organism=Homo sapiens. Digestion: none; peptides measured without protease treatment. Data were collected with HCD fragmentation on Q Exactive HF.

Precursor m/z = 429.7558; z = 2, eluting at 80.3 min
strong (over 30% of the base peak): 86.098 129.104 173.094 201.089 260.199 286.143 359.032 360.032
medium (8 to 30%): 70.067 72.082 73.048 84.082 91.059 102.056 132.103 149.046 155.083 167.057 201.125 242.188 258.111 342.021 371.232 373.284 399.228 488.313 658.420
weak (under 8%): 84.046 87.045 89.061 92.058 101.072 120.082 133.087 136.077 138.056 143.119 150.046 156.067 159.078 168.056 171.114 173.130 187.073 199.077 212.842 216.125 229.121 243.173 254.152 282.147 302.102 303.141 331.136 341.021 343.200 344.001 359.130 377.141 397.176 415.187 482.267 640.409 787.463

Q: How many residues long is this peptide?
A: 8 residues.

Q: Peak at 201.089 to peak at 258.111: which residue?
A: Peak-to-peak difference 57.022; matches glycine (G), residue mass 57.021.

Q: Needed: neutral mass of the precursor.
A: The calculation (m/z − 1.00728) × 2 returns 857.497 Da.

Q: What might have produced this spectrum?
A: AEGLDIKL - 0.99

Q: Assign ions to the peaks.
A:
173.094 a(2)
86.098 Imm-L/I
201.089 b(2)
260.199 y(2)
286.143 int. GLD
102.056 Imm-E
658.420 y(6)
373.284 y(3)
242.188 y(2)-H2O
132.103 y(1)
258.111 b(3)
84.082 Imm-K-NH3
399.228 int. GLDI
488.313 y(4)
84.046 Imm-E-H2O
243.173 y(2)-NH3
787.463 y(7)
415.187 int. EGLD
640.409 y(6)-H2O

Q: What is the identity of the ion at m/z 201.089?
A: m/z: 201.089 | Ion: b(2) | Description: the first 2 residues (AE), charge 1+